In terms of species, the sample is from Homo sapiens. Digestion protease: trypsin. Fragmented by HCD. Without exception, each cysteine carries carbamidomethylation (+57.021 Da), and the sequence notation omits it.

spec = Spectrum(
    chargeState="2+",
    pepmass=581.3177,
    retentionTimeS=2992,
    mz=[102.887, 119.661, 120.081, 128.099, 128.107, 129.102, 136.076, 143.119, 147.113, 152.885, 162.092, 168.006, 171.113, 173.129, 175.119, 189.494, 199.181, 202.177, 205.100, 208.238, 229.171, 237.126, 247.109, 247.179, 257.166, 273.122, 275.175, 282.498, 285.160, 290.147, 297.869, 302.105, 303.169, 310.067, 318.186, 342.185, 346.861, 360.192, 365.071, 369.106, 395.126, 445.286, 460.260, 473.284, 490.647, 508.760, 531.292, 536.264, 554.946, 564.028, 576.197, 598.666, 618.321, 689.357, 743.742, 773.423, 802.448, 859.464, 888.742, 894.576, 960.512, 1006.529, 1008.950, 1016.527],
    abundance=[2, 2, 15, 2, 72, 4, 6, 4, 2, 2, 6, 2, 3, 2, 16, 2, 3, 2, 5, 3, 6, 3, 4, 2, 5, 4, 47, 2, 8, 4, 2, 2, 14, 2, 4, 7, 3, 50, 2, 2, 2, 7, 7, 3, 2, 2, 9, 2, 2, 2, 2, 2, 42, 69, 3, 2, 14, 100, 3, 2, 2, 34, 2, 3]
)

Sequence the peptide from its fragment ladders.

Precursor m/z 581.3177 at 2+ works out to 1160.621 Da neutral mass.

Take water plus a proton (19.018) as the start and read the y series from the C-terminus:
y1 175.119: +156.101 = R
y2 290.147: +115.028 = D
y4 460.260: +170.113 = a gap that fits A + V, or G + L/I (order open)
y5 531.292: +71.032 = A
y6 618.321: +87.029 = S
y7 689.357: +71.036 = A
y8 802.448: +113.091 = L/I
y9 859.464: +57.016 = G
y10 1006.529: +147.065 = F
Taking the last y ion from MH+ leaves 155.10 = L/I with the terminal +42.01

b ladder, starting at 1.007 for a proton, read from the N-terminus:
b? 303.169: +302.162 = a gap, left open
b? 360.192: +57.023 = G
b? 473.284: +113.092 = L/I
b? 773.423: +300.139 = a gap that fits H + Y, or N + W (order open)
Between the last b ion and the whole peptide (MH+ - H2O): 370.19 = a gap, left open

Between the cleavages of b 773.423 and y 460.260, by the precursor mass: 71.05 = A
Between the cleavages of b 773.423 and y 290.147, by the precursor mass: 99.07 = V

Match = (+42.01)-LFGLASAAVDR, mass (calc.) = 1160.619 Da. The mass differences alone cannot distinguish L from I.

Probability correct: 0.99
Peaks accounted for:
imm F: 120.081
a1: 128.107
internal GL-CO: 143.119
internal GL: 171.113
y1: 175.119
y2-NH3: 273.122
a2: 275.175
b2-H2O: 285.160
y2: 290.147
b2: 303.169
b3-H2O: 342.185
b3: 360.192
y4: 460.260
b4: 473.284
y5: 531.292
y6: 618.321
y7: 689.357
b8: 773.423
y8: 802.448
y9: 859.464
y10: 1006.529